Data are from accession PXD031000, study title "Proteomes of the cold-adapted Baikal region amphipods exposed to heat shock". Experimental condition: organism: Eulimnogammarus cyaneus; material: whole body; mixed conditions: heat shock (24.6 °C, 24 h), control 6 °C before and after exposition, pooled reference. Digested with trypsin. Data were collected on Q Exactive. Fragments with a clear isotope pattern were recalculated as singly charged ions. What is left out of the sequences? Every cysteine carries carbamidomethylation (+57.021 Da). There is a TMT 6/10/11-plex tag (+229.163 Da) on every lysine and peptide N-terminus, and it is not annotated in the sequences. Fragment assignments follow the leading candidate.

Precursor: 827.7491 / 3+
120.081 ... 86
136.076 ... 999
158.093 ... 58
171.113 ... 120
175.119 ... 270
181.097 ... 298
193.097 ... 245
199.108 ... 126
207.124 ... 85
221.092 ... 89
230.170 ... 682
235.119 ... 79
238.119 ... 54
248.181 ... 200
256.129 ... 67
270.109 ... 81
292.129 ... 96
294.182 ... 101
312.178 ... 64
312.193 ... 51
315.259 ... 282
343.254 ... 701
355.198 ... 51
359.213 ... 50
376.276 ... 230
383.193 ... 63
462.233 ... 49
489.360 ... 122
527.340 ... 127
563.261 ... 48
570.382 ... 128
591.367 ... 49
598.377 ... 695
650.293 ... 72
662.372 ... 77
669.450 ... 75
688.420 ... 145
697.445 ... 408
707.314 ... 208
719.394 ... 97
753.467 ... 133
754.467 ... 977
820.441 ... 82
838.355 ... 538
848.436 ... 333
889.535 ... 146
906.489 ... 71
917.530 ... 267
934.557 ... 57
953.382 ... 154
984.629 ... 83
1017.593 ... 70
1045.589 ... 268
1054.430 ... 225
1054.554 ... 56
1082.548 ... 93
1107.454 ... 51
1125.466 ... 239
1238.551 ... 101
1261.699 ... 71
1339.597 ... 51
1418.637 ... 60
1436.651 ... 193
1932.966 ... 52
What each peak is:
175.119	y(1) +R
563.261	y(4) +MQE
650.293	y(5) +S
707.314	y(6) +G
838.355	y(7) +M
953.382	y(8) +D
1054.430	y(9) +T
1125.466	y(10) +A
1238.551	y(11) +L
1339.597	y(12) +T
1436.651	y(13) +P
343.254	b(1) +I
527.340	b(3) +PS
598.377	b(4) +A
697.445	b(5) +V
754.467	b(6) +G
917.530	b(7) +Y
1045.589	b(8) +Q
158.093	y(1)-NH3
1107.454	y(10)-H2O
1418.637	y(13)-H2O
315.259	a(1)
570.382	a(4)
669.450	a(5)
889.535	a(7)
1017.593	a(8)
171.113	int. AV
181.097	int. PT-H2O
193.097	int. GY-CO
199.108	int. PT
221.092	int. GY
238.119	int. PSA-H2O
256.129	int. PSA
292.129	int. YQ
294.182	int. PTL-H2O
312.193	int. PTL
355.198	int. PSAV
136.076	immonium Y
230.170	intact tag
Possible peptides:
1. IPSAVGYQPTLATDMGSMQER (99%)
Mods: only the fixed ones
Calculated monoisotopic mass: 2480.2242 Da
Precursor error: +0.5 ppm
Matched intensity: 79%
Cleavages seen: 17 of 20
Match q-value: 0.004
Measured neutral mass: 2480.225 Da
Order not shown by the fragments: P2-S3, M18-E20